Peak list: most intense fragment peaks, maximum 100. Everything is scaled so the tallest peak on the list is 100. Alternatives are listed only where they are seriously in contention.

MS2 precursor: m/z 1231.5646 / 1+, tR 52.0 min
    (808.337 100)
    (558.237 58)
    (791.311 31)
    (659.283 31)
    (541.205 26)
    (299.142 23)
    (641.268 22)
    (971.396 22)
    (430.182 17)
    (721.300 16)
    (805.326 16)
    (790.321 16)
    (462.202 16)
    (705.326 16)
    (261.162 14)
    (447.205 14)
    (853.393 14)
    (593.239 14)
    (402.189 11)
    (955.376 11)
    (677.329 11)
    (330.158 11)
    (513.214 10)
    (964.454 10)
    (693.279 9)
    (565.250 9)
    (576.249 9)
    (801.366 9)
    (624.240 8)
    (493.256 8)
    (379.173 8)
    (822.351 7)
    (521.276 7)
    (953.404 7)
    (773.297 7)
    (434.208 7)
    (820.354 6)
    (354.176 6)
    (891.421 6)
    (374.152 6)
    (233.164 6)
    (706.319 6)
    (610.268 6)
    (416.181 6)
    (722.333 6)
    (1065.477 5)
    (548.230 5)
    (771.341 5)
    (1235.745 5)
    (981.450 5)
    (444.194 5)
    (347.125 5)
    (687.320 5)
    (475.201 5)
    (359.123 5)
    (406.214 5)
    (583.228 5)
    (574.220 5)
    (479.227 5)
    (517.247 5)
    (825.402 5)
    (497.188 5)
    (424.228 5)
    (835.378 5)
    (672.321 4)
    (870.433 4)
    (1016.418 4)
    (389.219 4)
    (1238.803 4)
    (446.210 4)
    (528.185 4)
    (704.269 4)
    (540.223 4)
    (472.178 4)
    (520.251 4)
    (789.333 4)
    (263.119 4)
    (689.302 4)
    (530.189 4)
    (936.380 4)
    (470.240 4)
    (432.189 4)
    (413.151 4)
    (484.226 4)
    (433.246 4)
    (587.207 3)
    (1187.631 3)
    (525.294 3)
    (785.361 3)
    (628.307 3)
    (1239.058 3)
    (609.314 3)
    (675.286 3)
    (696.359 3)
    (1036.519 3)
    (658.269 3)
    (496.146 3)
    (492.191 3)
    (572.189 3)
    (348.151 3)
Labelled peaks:
  233.164 a2
  261.162 b2
  348.151 internal-YPS
  374.152 internal-NMQ
  379.173 y3
  424.228 b3
  430.182 internal-PSNM
  462.202 internal-YPSN
  475.201 internal-NMQT
  492.191 y4-H2O
  521.276 b4
  558.237 internal-PSNMQ
  624.240 y5
  659.283 internal-PSNMQT
  693.279 y6-H2O
  705.326 b6-NH3
  706.319 b6-NH3 13C
  722.333 b6
  790.321 y7-H2O
  791.311 y7-NH3
  808.337 y7
  825.402 a7
  835.378 b7-H2O
  853.393 b7
  953.404 y8-H2O
  964.454 b8-NH3
  971.396 y8
  981.450 b8
  1065.477 b9-NH3
Match: FIYPSNMQTM [very strong, 99%]
Calculated mass: 1230.5413 Da
Mass error: +13.0 ppm
Share of listed intensity explained: 49%
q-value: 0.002
Protein match: FMR1-interacting protein NUFIP2 (NUFIP2, Q7Z417)
Residues: 472-481
Measured neutral mass: 1230.557 Da

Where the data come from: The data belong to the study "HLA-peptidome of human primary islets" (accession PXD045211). This one is from Homo sapiens. Experimental condition: material: pancreatic islets; clinical group: non-diabetic donor; treatment: none (untreated); extract: HLA class I-bound peptides (W6/32 immunoprecipitation). No digest: the peptides were measured without adding a protease. Recorded on timsTOF SCP.